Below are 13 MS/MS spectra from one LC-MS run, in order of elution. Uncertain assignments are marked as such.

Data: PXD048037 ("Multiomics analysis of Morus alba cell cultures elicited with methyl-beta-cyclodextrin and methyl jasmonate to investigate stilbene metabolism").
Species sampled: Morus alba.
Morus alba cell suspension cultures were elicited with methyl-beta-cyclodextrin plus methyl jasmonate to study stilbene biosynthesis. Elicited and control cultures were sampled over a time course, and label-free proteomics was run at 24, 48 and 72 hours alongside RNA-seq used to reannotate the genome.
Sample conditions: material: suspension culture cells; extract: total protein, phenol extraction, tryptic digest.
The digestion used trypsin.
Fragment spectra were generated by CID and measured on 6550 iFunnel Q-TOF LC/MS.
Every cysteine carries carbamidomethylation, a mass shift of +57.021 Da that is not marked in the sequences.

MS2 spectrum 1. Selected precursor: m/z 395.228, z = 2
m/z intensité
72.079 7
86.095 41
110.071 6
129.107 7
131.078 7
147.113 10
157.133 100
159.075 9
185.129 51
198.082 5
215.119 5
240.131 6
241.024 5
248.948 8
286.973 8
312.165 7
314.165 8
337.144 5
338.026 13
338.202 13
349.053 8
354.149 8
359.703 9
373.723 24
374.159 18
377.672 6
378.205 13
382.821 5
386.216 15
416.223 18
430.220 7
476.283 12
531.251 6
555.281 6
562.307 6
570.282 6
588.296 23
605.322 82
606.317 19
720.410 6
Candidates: {"AIEKSAK(+43.01)": "45%", "AIEK(+43.01)SAK": "40%", "something unlisted": "15%"}
The site of the modification is ambiguous.
Peak assignments (first sequence):
| m/z | ion |
|---|---|
| 86.095 | immonium L/I |
| 157.133 | a2 |
| 159.075 | internal-SA |
| 185.129 | b2 |
| 314.165 | b3 |
| 359.703 | y6 2+ |
| 386.216 | p-H2O 2+ |
| 476.283 | y4 |
| 588.296 | y5-NH3 |
| 605.322 | y5 |

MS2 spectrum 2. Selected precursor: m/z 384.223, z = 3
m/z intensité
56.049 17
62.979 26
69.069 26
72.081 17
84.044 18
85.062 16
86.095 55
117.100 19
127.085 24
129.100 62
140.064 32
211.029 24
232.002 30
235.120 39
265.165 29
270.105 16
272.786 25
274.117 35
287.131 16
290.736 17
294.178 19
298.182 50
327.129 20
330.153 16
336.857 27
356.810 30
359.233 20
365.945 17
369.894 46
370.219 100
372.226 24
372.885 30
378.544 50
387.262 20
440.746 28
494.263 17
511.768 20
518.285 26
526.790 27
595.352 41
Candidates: no reliable match

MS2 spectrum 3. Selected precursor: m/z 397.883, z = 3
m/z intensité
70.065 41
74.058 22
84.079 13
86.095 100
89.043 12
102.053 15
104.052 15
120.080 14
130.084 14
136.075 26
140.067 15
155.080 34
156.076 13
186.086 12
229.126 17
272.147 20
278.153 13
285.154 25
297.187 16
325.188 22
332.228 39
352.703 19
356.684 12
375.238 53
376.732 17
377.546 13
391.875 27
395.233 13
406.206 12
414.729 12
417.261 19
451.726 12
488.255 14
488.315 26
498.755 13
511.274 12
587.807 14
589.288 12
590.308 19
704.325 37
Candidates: {"GPGLYTDIGKK(+43.01)": "50%", "GPGLYTDIGK(+43.01)K": "40%"}
The site of the modification is ambiguous.
Peak assignments (first sequence):
| m/z | ion |
|---|---|
| 70.065 | immonium P |
| 86.095 | immonium L/I |
| 136.075 | immonium Y |
| 155.080 | b2 |
| 325.188 | b4 |
| 352.703 | y6 2+ |
| 375.238 | y3 |
| 391.875 | p-H2O 3+ |
| 488.255 | b5 |
| 488.315 | y4 |
| 589.288 | b6 |
| 704.325 | b7 |

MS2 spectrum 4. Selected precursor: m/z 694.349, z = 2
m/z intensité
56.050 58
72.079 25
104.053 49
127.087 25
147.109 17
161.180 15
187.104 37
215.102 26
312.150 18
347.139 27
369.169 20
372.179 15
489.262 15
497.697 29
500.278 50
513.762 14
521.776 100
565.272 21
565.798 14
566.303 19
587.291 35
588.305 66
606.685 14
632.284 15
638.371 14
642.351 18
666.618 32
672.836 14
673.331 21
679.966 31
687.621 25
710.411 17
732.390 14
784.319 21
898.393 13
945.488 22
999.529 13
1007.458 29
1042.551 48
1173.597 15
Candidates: {"VDMPGLDK(+43.01)QDVK": "35%", "something unlisted": "65%"}
Peak assignments:
| m/z | ion |
|---|---|
| 72.079 | immonium V |
| 104.053 | immonium M |
| 187.104 | a2 |
| 215.102 | b2 |
| 489.262 | y4 |
| 521.776 | y9 2+ |
| 587.291 | y10 2+ |
| 642.351 | y5-H2O |
| 945.488 | y8 |
| 1042.551 | y9 |
| 1173.597 | y10 |

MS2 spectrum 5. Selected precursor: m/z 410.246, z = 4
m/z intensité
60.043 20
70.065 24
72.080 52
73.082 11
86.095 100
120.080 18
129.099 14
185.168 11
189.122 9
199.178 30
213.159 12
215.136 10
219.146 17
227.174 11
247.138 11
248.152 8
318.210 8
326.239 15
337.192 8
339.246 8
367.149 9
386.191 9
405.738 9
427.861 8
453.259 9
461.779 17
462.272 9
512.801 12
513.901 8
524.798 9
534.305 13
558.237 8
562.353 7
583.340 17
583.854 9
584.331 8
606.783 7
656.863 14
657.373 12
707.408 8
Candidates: unidentified

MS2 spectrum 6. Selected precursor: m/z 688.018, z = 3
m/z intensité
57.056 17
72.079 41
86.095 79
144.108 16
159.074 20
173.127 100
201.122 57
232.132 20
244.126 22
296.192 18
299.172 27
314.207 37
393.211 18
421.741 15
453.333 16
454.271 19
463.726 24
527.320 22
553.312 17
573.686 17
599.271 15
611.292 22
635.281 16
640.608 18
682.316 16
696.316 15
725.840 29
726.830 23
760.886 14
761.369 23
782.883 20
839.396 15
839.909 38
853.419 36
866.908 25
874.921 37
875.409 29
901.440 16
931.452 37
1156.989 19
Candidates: {"SLIANLSAANCYKSEHLK(+43.01)": "35%", "something unlisted": "65%"}
Peak assignments:
| m/z | ion |
|---|---|
| 86.095 | immonium L/I |
| 173.127 | a2 |
| 201.122 | b2 |
| 296.192 | b3-H2O |
| 299.172 | internal-IAN |
| 314.207 | b3 |
| 611.292 | y9 2+ |
| 682.316 | y11 2+ |
| 725.840 | y12 2+ |
| 839.396 | y14 2+ |
| 874.921 | y15 2+ |
| 931.452 | y16 2+ |

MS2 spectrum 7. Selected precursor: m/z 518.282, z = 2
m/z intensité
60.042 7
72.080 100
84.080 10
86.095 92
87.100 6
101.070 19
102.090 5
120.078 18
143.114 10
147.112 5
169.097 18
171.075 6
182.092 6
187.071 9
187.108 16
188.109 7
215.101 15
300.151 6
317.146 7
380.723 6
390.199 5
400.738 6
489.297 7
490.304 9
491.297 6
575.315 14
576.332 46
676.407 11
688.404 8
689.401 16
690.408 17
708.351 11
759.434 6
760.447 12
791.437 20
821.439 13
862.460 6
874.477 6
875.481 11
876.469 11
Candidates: unknown

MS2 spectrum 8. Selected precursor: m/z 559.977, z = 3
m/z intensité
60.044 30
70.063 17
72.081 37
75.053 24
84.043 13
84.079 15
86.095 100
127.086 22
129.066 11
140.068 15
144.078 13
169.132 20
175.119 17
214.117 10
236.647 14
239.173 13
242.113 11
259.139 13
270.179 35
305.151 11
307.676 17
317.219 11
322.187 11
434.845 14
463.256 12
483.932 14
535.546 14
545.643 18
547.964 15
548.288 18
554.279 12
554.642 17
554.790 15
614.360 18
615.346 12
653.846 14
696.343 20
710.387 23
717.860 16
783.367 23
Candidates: no peptide assigned

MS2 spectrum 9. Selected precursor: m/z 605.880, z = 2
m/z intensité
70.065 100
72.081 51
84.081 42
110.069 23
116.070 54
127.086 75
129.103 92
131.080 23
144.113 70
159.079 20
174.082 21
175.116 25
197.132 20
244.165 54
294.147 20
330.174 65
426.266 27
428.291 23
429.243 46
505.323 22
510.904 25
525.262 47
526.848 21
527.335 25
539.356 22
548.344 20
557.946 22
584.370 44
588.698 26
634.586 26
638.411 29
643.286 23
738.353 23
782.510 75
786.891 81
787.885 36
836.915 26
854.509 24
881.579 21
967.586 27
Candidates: {"SAK(+43.01)VGLALALKP": "75%", "(+43.01)-SAKVGLALALKP": "10%"}
The site of the modification is ambiguous.
Peak assignments (first sequence):
| m/z | ion |
|---|---|
| 70.065 | immonium P |
| 72.081 | immonium V |
| 84.081 | immonium K-NH3 |
| 116.070 | y1 |
| 131.080 | a2 |
| 159.079 | b2 |
| 244.165 | y2 |
| 330.174 | b3 |
| 428.291 | y4 |
| 429.243 | b4 |
| 526.848 | y10 2+ |
| 548.344 | b11 2+ |
| 782.510 | y8 |
| 854.509 | b9 |
| 881.579 | y9 |
| 967.586 | b10 |

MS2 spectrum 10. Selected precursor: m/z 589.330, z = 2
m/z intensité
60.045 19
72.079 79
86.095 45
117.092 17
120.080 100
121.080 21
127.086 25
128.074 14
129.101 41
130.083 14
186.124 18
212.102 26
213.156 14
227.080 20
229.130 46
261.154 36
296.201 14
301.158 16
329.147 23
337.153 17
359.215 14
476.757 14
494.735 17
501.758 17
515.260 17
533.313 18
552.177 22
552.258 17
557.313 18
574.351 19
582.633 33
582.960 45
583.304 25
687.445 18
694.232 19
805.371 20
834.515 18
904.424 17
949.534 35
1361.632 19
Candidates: {"GK(+43.01)DFLSIINK": "90%"}
Modified residues: carbamylation on K2; Elemental formula: C53H88N14O16; Calculated monoisotopic mass: 1176.6503 Da
Peak assignments:
| m/z | ion |
|---|---|
| 60.045 | immonium S |
| 86.095 | immonium L/I |
| 120.080 | immonium F |
| 129.101 | y1-H2O |
| 212.102 | b2-NH3 |
| 229.130 | b2 |
| 261.154 | y2 |
| 574.351 | y5 |
| 687.445 | y6 |
| 834.515 | y7 |
| 949.534 | y8 |

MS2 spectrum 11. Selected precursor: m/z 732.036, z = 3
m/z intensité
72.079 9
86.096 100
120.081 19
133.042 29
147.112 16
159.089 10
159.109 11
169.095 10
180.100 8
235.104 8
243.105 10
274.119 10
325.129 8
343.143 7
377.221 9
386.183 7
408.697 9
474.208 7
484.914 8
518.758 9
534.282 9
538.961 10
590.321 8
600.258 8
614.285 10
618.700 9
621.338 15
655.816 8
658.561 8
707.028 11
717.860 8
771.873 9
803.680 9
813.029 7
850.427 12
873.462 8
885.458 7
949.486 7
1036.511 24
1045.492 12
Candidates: {"SK(+43.01)GVDELLCISVNDPFVMK": "25%", "(+43.01)-SKGVDELLCISVNDPFVMK": "15%", "something unlisted": "60%"}
The site of the modification is ambiguous.
Peak assignments (first sequence):
| m/z | ion |
|---|---|
| 72.079 | immonium V |
| 86.096 | immonium L/I |
| 120.081 | immonium F |
| 133.042 | immonium C(cam) |
| 147.112 | y1 |
| 274.119 | internal-LC |
| 377.221 | y3 |
| 518.758 | y9 2+ |
| 621.338 | y5 |
| 850.427 | y7 |
| 885.458 | b8 |
| 949.486 | y8 |
| 1036.511 | y9 |
| 1045.492 | b9 |

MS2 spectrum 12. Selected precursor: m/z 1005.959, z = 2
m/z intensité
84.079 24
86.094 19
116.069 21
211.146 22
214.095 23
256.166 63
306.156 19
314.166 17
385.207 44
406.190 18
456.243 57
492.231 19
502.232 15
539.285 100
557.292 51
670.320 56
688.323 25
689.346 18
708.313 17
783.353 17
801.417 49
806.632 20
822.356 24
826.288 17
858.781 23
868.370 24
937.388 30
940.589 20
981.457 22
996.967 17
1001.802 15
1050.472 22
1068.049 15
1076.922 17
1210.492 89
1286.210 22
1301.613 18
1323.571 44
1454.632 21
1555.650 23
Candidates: {"(+43.01)-VLEATMICIDNSEWMR": "90%"}
Modified residues: carbamylation on the N-terminus; Elemental formula: C84H135N23O28S3; Calculated monoisotopic mass: 2009.9009 Da
Peak assignments:
| m/z | ion |
|---|---|
| 86.094 | immonium L/I |
| 256.166 | b2 |
| 306.156 | y2 |
| 385.207 | b3 |
| 456.243 | b4 |
| 492.231 | y3 |
| 502.232 | internal-ICID |
| 539.285 | b5-H2O |
| 557.292 | b5 |
| 670.320 | b6-H2O |
| 688.323 | b6 |
| 708.313 | y5 |
| 801.417 | b7 |
| 822.356 | y6 |
| 937.388 | y7 |
| 996.967 | p-H2O 2+ |
| 1050.472 | y8 |
| 1210.492 | y9 |
| 1323.571 | y10 |
| 1454.632 | y11 |
| 1555.650 | y12 |

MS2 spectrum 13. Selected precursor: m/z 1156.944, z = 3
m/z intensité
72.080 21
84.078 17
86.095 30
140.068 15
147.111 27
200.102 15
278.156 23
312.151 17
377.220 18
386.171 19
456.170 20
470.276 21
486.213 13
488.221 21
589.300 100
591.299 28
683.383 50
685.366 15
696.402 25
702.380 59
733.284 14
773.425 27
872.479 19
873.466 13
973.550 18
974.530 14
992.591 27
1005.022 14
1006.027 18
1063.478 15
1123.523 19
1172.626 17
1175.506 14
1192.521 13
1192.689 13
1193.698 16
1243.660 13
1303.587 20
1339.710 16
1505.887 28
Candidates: {"AATAAVRPLVTVQALEGD(+14.02)MATDTAQTVALPDVMK": "10%", "AATAAVRPLVTVQALEGDMATD(+14.02)TAQTVALPDVMK": "10%", "AATAAVRPLVTVQALE(+14.02)GDMATDTAQTVALPDVMK": "10%", "something unlisted": "70%"}
The site of the modification is ambiguous.
Peak assignments (first sequence):
| m/z | ion |
|---|---|
| 72.080 | immonium V |
| 86.095 | immonium L/I |
| 147.111 | y1 |
| 200.102 | internal-QA |
| 278.156 | y2 |
| 312.151 | internal-PDV |
| 377.220 | y3 |
| 589.300 | y5 |
| 685.366 | y6-NH3 |
| 702.380 | y6 |
| 773.425 | y7 |
| 872.479 | y8 |
| 973.550 | y9 |
| 1172.626 | y11 |
| 1339.710 | b27-H2O 2+ |